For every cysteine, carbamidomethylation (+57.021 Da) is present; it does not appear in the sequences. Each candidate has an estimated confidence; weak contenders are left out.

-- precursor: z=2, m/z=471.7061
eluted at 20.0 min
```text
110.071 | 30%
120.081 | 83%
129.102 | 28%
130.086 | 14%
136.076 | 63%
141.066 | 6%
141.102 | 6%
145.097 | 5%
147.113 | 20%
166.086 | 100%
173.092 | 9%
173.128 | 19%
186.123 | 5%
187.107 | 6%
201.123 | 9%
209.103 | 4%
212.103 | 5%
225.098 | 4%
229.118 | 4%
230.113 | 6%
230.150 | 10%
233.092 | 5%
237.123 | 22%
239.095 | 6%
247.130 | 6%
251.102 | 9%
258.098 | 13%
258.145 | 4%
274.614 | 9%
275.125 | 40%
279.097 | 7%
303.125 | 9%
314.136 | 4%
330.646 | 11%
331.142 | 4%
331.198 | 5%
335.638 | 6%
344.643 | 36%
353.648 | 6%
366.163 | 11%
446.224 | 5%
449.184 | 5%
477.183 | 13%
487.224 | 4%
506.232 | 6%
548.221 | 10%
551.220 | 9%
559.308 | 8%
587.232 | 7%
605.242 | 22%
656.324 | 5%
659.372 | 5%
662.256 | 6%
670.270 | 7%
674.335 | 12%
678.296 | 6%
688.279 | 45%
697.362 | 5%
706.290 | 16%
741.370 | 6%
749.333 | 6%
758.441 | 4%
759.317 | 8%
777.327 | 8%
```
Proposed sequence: HHSDAGTAF
Estimated probability: 99%
Explained intensity: 59% | Cleavages seen: 6 of 8 | Precursor neutral mass: 941.398 Da | Residues whose order the peaks leave open: S3-D4
Peak labels: H immonium (110.07); F immonium (120.08); int(TA-CO) (145.10); y1 (166.09); int(TA) (173.09); int(AGT-H2O) (212.10); int(HS) (225.10); int(AGT) (230.11); y2 (237.12); b4++ (239.10); a2 (247.13); b5++ (274.61); b2 (275.13); b6++ (303.13); b7-H2O++ (344.64); b7++ (353.65); b4 (477.18); b5 (548.22); b6-H2O (587.23); b6 (605.24); a7 (678.30); b7-H2O (688.28); b7 (706.29); a8 (749.33); b8-H2O (759.32); b8 (777.33)

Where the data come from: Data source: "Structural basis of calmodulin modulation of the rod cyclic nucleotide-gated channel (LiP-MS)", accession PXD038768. The sample was taken from Bos taurus. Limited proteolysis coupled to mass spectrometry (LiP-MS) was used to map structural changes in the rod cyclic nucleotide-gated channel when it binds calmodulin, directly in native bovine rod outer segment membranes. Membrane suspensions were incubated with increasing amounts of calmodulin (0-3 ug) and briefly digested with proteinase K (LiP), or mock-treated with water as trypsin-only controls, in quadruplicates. The sample: material: rod outer segment membranes. The sample was digested using trypsin. Spectra were acquired by HCD fragmentation; the instrument was Orbitrap Exploris 480.